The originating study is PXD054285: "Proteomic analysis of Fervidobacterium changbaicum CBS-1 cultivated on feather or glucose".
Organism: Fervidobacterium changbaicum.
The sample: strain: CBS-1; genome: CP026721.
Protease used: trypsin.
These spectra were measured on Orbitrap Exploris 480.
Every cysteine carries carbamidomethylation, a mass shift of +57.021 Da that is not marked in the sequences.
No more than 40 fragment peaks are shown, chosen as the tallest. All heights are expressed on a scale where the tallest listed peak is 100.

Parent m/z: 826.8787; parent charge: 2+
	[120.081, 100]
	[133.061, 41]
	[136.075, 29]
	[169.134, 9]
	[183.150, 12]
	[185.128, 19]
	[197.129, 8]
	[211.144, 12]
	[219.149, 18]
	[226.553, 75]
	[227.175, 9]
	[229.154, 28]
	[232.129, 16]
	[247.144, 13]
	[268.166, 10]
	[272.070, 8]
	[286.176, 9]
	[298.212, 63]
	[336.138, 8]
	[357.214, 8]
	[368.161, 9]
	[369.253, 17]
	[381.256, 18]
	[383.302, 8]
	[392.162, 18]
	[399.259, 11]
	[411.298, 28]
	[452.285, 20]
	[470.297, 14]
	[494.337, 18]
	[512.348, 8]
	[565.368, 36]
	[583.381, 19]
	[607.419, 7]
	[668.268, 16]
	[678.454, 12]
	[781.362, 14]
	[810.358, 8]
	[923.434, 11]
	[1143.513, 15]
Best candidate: AAPFM[+15.9949]FELYGMFVN (prob. 0.80); alternatively another sequence or form (prob. 0.20)
Neutral mass: 1651.743 Da
What each peak is:
120.081 → imm F
133.061 → y1
136.075 → imm Y
232.129 → y2
336.138 → internal-GMF
392.162 → internal-PFM[+15.9949]
781.362 → internal-PFM[+15.9949]FEL
810.358 → b7
923.434 → b8
1143.513 → b10